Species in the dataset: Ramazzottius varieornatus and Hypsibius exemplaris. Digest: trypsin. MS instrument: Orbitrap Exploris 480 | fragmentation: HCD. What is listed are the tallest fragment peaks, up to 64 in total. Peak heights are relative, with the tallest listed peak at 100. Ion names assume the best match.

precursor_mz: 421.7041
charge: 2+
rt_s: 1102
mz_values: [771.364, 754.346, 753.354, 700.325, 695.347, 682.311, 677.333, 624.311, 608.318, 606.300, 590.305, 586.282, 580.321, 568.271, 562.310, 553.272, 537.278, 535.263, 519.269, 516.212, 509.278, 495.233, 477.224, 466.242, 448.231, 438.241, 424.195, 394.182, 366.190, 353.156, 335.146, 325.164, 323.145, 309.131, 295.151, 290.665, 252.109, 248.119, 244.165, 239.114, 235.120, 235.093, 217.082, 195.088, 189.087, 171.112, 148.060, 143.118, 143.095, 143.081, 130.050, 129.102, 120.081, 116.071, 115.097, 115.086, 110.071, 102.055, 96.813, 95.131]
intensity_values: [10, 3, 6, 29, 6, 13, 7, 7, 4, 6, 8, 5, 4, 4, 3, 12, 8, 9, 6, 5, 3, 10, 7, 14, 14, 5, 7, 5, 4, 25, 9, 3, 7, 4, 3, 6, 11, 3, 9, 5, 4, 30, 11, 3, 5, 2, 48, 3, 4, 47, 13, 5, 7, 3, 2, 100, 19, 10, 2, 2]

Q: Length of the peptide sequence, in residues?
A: Peptide length = 9 residues.

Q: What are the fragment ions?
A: 102.055 (immonium E) | 110.071 (immonium H) | 115.086 (a2) | 130.050 (y1-H2O) | 143.081 (b2) | 148.060 (y1) | 195.088 (internal GH) | 217.082 (y2-H2O) | 235.093 (y2) | 239.114 (b4-H2O) | 248.119 (b6²⁺) | 252.109 (internal GGH) | 323.145 (internal AGGH) | 353.156 (internal GGHT) | 366.190 (a5) | 394.182 (b5) | 477.224 (b6-H2O) | 495.233 (b6) | 568.271 (y5-H2O) | 580.321 (a7) | 586.282 (y5) | 590.305 (b7-H2O) | 608.318 (b7) | 677.333 (b8-H2O) | 682.311 (y7-H2O) | 695.347 (b8) | 700.325 (y7) | 753.354 (y8-H2O) | 771.364 (y8)

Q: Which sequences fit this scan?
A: AAGGHTLSE (almost certain)